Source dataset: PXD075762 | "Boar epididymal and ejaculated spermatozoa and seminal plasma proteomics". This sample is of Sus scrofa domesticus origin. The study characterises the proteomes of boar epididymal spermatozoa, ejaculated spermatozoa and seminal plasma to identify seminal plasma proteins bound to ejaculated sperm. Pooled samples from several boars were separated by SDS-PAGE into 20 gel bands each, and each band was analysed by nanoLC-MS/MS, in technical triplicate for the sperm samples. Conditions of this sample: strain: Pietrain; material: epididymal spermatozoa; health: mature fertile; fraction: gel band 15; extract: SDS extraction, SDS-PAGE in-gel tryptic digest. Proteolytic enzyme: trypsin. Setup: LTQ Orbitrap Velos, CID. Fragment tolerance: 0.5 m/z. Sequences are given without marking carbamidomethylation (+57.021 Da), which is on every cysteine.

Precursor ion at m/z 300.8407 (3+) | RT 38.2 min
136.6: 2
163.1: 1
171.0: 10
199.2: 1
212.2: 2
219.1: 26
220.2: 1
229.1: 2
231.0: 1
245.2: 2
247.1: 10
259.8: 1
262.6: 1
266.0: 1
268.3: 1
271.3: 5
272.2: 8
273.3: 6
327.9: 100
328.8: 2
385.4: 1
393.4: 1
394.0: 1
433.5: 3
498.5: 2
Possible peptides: {"DMLRLPR": "almost certain"}
PTMs: none | Chemical formula: C38H69N13O10S | Mass error: -0.9 ppm | Backbone bonds with an ion: 3 of 6 | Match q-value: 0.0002 | Neutral mass: 899.500 Da
Annotated peaks: a2 or y5+++ 219.1, b2-H2O 229.1, b2 247.1, y4++ 271.3, y2 272.2, y5++ 327.9